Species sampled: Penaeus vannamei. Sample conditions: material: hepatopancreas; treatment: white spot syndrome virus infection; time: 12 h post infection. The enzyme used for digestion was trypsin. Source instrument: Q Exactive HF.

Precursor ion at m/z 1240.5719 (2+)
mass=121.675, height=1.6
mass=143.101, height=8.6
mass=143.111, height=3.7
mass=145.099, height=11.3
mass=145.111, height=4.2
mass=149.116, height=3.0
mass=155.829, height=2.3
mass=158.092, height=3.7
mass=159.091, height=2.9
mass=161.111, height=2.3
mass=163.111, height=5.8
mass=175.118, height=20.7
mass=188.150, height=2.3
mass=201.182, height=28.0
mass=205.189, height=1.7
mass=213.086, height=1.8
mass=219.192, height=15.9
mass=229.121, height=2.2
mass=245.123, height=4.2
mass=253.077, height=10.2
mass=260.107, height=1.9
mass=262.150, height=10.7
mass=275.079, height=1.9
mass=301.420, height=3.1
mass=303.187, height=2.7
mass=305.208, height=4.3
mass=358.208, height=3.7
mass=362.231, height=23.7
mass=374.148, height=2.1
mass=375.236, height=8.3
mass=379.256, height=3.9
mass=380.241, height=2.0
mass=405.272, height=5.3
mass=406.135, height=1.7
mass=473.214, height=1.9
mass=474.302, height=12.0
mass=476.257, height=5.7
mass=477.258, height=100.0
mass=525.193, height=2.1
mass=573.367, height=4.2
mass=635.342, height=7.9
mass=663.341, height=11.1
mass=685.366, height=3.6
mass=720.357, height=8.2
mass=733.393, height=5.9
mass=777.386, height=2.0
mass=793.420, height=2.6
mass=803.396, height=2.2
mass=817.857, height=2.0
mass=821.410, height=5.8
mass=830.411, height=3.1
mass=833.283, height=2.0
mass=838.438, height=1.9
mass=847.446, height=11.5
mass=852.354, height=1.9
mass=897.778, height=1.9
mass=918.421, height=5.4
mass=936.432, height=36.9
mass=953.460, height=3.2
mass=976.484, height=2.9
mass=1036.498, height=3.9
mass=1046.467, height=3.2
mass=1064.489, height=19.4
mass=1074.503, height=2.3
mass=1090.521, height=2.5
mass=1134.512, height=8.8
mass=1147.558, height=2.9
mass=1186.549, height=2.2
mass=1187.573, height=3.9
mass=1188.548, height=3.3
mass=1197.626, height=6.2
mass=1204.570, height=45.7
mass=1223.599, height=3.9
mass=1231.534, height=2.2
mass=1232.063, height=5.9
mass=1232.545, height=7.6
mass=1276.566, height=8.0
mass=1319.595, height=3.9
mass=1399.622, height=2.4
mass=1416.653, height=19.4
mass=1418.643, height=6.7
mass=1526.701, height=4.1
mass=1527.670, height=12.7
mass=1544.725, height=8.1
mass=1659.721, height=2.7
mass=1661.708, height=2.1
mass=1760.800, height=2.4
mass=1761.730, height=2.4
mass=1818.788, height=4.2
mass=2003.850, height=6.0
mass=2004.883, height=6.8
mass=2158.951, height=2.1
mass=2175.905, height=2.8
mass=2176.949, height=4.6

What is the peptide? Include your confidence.
- [iTRAQ8plex]-GDWGTDQPDGGNENC[Carbamidomethyl]VVLSR [0.99]

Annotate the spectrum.
y1-NH3	158.09
Imm-W	159.09
y1	175.12
int. PD	213.09
y2-NH3	245.12
int. C[Carbamidomethyl]V	260.11
y2	262.15
int. NC[Carbamidomethyl]	275.08
y3-NH3	358.21
b1	362.23
int. NC[Carbamidomethyl]V	374.15
y3	375.24
int. NC[Carbamidomethyl]VV	473.21
y4	474.30
b2	477.26
y5	573.37
a3	635.34
b3	663.34
b4	720.36
y6	733.39
b5-H2O	803.40
b5	821.41
y7-NH3	830.41
y7	847.45
b6-H2O	918.42
b6	936.43
y8	976.48
a7	1036.50
b7-H2O	1046.47
b7	1064.49
y9	1090.52
y10	1147.56
y11-H2O	1186.55
y11	1204.57
precursor-NH3 2+	1232.06
b9	1276.57
y12	1319.60
y13-NH3	1399.62
y13	1416.65
y14-H2O	1526.70
y14-NH3	1527.67
y14	1544.73
y15	1659.72
y16	1760.80
y18	2003.85